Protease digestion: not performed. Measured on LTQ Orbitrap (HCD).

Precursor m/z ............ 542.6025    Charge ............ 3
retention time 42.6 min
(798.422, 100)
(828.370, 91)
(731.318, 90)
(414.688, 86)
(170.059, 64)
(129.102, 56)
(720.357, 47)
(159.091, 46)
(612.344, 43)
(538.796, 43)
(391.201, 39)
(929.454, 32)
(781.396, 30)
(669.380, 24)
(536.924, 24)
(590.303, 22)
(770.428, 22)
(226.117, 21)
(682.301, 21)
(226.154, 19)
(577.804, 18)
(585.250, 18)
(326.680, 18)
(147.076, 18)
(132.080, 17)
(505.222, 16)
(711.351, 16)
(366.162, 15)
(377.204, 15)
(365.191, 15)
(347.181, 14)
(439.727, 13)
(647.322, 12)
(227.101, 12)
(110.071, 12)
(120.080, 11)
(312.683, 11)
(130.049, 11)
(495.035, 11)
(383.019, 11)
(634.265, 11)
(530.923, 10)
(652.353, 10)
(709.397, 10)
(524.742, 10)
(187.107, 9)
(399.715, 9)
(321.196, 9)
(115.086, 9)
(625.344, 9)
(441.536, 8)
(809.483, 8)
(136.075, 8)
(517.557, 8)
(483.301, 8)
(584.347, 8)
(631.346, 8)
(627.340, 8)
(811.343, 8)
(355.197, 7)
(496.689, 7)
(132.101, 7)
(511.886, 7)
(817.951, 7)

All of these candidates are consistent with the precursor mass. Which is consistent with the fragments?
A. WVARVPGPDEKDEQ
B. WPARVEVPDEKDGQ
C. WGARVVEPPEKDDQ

Which one? C, WGARVVEPPEKDDQ. A count of matched b and y ions gives 2 for A, 3 for B and 11 for C.

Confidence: 0.99
Peak assignments: 130.049 y1-NH3, 147.076 y1, 159.091 W immonium, 227.101 int(EP), 326.680 b6-NH3++, 355.197 int(PEK), 366.162 y6++, 391.201 b7-NH3++, 399.715 b7++, 414.688 y7++, 439.727 b8-NH3++, 505.222 y4, 536.924 prec-NH3+++, 585.250 int(PEKDD), 634.265 y5, 647.322 y11-H2O++, 652.353 b6-NH3, 669.380 b6, 682.301 int(PPEKDD), 711.351 y13-H2O++, 720.357 y13++, 731.318 y6, 770.428 a7, 781.396 b7-NH3, 798.422 b7, 811.343 y7-NH3, 828.370 y7